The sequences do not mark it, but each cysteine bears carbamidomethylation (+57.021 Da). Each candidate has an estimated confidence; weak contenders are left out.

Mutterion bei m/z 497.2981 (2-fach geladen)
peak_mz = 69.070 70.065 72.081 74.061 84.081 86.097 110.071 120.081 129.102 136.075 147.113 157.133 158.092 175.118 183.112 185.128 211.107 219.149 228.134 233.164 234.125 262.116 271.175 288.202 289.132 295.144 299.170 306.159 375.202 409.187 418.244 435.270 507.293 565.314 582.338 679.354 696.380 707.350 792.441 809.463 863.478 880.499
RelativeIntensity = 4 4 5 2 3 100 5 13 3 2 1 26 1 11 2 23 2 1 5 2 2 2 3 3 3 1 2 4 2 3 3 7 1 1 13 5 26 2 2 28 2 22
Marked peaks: immonium L/I = 86.097, immonium F = 120.081, a(2) = 157.133, y(1)-NH3 = 158.092, y(1) = 175.118, b(2) = 185.128, int LN = 228.134, int NF-CO = 234.125, int NF = 262.116, y(2)-NH3 = 271.175, y(2) = 288.202, int FF = 295.144, int ALN = 299.170, int LNF = 375.202, int NFF = 409.187, y(3)-NH3 = 418.244, y(3) = 435.270, y(4)-NH3 = 565.314, y(4) = 582.338, y(5)-NH3 = 679.354, y(5) = 696.380, y(6)-NH3 = 792.441, y(6) = 809.463, y(7)-NH3 = 863.478, y(7) = 880.499
Possible sequences: {"IALNFFIR": 0.99}
Error: +0.9 ppm
Intensity explained: 87%
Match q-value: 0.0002
Neutral mass: 992.582 Da
Residues the ladder does not order: none

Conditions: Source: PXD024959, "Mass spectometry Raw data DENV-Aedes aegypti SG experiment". The study's record names Aedes aegypti and Dengue virus. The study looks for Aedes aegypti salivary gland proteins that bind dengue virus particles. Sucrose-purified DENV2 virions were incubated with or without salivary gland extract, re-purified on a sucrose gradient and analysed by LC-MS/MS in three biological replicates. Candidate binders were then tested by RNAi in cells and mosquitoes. Peptides were produced with trypsin as the protease.